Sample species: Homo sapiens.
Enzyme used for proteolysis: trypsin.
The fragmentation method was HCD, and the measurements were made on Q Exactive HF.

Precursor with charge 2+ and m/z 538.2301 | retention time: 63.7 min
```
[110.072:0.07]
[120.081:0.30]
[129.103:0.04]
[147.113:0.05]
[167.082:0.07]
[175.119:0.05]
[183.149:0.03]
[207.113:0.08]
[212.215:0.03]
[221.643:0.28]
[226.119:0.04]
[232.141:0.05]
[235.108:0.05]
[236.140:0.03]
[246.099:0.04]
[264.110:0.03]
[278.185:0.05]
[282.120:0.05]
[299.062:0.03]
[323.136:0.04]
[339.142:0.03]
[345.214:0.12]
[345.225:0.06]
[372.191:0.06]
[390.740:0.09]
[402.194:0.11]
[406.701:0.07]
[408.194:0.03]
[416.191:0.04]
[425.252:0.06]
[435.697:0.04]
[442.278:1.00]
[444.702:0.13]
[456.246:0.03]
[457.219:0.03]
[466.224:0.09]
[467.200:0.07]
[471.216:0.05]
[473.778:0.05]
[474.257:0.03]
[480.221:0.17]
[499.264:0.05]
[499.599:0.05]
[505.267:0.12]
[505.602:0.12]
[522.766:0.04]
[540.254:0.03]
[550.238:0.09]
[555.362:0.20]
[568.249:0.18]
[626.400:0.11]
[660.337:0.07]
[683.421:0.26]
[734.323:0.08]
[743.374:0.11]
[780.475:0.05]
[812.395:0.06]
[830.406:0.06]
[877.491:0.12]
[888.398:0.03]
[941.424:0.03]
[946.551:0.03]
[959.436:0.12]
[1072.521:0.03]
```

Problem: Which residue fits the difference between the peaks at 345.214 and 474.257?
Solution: The interval measures 129.043 and matches glutamate (E), residue mass 129.043.

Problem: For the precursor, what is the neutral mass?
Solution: 1074.446 Da, calculated as (m/z − 1.00728) × 2.

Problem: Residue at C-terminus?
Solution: K = lysine.

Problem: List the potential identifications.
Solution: FST[Phospho]WEPTK
Est. probability: 99%
Runners-up: none

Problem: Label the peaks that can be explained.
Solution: 120.08 -> immonium F, 129.10 -> y1-H2O, 147.11 -> y1, 207.11 -> a2, 235.11 -> b2, 345.21 -> y3, 372.19 -> y6-H3PO4++, 456.25 -> y4-H2O, 474.26 -> y4, 660.34 -> y5, 743.37 -> y6-H3PO4, 830.41 -> y7-H3PO4

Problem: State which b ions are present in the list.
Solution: b2.

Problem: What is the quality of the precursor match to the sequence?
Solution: Referenced to the computed m/z of 538.2284, the error is +3.1 ppm.

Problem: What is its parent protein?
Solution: Ubiquitin carboxyl-terminal hydrolase 22 (USP22, Q9UPT9), residues 145 to 152.